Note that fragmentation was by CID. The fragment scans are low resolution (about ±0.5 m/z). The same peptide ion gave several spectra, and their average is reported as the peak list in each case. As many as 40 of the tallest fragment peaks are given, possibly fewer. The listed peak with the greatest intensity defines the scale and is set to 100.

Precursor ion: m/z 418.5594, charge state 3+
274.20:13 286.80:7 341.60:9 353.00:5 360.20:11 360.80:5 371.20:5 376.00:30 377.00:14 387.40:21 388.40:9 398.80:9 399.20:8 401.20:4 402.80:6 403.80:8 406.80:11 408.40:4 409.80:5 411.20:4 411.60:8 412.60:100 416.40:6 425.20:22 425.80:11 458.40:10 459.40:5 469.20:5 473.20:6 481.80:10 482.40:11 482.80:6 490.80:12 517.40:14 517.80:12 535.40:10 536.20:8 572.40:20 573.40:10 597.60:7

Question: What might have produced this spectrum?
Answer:
1) GYTNVFNALVR	0.99

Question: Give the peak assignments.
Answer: {"274.20": "y2", "387.40": "y3", "458.40": "y4", "572.40": "y5", "286.80": "y5++", "360.20": "y6++", "409.80": "y7++", "535.40": "b5", "398.80": "b7++", "490.80": "b9++", "517.40": "y9++ or b5-H2O", "412.60": "precursor-H2O+++", "573.40": "y5 13C"}

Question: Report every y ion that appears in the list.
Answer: y2, y3, y4, y5, y6 and y7.